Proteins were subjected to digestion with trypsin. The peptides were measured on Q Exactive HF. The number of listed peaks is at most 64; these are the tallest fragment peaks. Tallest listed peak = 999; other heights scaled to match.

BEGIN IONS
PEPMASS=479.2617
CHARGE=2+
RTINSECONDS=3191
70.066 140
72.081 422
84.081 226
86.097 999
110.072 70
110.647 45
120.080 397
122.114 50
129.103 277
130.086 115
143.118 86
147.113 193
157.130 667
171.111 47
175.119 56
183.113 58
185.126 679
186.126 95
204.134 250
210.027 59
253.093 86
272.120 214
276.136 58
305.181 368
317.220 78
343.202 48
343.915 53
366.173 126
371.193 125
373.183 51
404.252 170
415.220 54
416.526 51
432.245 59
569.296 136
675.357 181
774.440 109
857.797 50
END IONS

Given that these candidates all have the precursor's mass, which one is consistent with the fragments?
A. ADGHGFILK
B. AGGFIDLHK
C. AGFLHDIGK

Choice C, AGFLHDIGK. The number of matched b and y ions is 1 for A, 1 for B and 6 for C.

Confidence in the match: high
Annotated peaks:
| m/z | ion |
|---|---|
| 86.097 | imm(L/I) |
| 120.080 | imm(F) |
| 129.103 | y1-H2O |
| 204.134 | y2 |
| 84.081 | imm(K-NH3) |
| 147.113 | y1 |
| 569.296 | y5 |
| 130.086 | y1-NH3 |
| 317.220 | y3 |
| 110.072 | imm(H) |
| 432.245 | y4 |
| 276.136 | b3 |
| 415.220 | y4-NH3 |